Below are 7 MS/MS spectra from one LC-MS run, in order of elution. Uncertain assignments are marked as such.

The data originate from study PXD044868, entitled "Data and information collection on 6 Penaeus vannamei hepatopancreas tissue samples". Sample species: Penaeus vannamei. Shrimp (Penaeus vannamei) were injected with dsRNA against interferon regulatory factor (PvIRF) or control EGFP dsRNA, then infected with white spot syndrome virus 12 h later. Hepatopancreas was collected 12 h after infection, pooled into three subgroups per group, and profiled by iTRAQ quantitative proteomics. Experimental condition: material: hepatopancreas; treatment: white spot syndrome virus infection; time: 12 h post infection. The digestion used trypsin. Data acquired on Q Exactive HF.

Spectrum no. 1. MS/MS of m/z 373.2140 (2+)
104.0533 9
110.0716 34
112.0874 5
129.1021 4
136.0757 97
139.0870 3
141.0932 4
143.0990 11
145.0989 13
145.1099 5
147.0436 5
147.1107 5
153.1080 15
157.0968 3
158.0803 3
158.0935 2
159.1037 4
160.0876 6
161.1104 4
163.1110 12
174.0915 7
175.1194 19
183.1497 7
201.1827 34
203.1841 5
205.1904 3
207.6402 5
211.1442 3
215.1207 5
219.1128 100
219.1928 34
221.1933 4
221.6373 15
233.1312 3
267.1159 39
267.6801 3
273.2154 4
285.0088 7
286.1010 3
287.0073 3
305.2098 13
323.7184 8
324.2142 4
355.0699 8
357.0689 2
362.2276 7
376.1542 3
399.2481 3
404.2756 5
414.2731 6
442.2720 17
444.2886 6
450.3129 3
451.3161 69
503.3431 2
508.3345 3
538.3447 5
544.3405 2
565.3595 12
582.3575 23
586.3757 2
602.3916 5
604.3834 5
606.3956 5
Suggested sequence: unassigned

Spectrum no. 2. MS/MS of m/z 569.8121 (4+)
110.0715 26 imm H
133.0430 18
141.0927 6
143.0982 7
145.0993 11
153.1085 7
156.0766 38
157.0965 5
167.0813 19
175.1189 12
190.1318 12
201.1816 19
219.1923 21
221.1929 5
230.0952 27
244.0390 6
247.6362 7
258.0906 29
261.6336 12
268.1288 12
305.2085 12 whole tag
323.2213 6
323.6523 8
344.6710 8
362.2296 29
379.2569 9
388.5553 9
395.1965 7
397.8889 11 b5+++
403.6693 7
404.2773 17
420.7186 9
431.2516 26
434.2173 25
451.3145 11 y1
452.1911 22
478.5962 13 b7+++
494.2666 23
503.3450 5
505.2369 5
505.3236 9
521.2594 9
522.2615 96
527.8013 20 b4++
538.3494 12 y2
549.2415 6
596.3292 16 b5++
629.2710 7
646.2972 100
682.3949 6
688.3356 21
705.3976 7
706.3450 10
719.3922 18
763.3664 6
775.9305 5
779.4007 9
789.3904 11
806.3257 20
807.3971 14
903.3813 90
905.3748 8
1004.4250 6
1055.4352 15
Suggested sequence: [iTRAQ8plex]-K[iTRAQ8plex]SDDHLESSMSK[iTRAQ8plex] (uncertain)
Probable co-eluting peptide: [iTRAQ8plex]-GC[Carbamidomethyl]PSTPC[Carbamidomethyl]PDC[Carbamidomethyl]VR, 3+, precursor 570.59. Ions: 175.1189 y1 | 434.2173 y3 | 522.2615 b2 | 549.2415 y4 | 646.2972 y5 | 706.3450 b4 | 806.3257 y6 | 807.3971 b5 | 903.3813 y7 | 1004.4250 y8

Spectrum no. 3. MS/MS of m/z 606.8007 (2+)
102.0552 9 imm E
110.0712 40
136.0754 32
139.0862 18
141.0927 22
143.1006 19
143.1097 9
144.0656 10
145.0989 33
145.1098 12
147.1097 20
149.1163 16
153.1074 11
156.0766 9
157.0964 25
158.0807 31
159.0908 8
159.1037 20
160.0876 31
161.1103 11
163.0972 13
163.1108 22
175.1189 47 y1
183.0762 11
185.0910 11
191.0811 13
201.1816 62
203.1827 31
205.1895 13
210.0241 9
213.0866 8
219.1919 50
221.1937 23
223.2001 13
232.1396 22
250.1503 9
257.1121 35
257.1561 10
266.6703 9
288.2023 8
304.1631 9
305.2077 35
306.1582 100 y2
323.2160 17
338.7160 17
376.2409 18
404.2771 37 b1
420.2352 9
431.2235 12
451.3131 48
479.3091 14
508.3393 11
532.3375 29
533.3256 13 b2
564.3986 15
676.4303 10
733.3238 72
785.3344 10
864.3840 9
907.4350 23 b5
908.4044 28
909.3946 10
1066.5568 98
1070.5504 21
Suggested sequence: [iTRAQ8plex]-VEC[Carbamidomethyl]VDMR (uncertain)

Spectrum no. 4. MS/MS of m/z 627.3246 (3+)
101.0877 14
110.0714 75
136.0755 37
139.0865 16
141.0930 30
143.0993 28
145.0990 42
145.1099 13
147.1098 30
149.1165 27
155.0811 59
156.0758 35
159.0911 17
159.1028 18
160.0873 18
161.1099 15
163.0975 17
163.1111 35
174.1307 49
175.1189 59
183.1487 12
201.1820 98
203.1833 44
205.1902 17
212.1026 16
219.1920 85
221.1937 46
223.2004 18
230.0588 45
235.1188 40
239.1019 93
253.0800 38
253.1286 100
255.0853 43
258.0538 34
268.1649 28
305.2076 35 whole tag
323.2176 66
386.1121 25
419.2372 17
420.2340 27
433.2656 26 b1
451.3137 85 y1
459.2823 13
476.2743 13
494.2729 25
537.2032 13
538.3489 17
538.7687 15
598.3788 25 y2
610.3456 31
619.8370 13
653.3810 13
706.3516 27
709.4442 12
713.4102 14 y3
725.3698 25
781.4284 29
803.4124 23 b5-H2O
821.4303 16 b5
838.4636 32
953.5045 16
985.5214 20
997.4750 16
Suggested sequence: [iTRAQ8plex]-QVDSSVSC[Carbamidomethyl]DFK[iTRAQ8plex] (uncertain)

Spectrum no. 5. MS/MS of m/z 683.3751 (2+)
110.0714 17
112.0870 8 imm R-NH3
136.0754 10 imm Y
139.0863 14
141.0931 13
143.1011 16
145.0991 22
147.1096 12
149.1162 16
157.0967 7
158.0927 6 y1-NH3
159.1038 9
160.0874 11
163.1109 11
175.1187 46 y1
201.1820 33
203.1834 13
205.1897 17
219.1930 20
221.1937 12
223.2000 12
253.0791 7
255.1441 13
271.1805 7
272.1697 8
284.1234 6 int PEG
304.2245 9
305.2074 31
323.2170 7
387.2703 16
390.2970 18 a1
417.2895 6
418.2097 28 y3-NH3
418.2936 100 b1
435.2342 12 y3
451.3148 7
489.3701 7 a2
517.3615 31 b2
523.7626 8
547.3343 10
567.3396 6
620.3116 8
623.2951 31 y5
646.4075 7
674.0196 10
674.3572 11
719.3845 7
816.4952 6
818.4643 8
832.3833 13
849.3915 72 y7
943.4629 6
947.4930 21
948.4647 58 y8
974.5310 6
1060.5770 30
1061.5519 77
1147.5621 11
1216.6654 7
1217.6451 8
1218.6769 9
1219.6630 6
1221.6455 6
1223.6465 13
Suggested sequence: [iTRAQ8plex]-IVPEGMPYR (favoured)

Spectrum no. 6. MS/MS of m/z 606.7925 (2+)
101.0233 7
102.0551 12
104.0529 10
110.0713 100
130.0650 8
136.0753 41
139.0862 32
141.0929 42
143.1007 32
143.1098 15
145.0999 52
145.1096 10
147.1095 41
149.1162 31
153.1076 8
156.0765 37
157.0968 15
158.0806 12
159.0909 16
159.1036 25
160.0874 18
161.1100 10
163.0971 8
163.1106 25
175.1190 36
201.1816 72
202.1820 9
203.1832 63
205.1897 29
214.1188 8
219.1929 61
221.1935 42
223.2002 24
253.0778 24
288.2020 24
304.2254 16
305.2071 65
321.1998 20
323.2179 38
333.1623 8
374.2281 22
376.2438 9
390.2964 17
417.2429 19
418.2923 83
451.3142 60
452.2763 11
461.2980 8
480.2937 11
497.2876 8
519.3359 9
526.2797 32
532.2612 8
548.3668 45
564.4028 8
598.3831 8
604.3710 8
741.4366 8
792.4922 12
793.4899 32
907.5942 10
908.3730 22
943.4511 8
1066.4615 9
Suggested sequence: unidentified

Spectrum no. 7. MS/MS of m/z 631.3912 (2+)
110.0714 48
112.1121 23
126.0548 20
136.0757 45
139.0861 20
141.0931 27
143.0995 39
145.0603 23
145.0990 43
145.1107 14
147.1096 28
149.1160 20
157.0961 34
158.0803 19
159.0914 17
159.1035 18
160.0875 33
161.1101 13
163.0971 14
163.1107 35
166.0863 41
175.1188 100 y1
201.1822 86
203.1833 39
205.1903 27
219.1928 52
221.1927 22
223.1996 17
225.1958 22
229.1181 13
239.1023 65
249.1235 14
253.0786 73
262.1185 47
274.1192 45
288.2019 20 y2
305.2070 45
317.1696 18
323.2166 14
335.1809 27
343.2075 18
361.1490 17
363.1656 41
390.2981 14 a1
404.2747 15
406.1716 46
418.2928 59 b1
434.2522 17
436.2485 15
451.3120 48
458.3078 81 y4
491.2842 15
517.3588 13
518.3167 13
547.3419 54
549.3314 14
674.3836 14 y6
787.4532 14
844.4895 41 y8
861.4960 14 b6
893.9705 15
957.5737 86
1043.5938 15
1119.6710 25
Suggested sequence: [iTRAQ8plex]-LGITDGLIR (probable)
Modifications: an iTRAQ 8-plex tag on the N-terminus | Protein's organism: Penaeus vannamei | Stretches of unproven order: G2-I3, T4-D5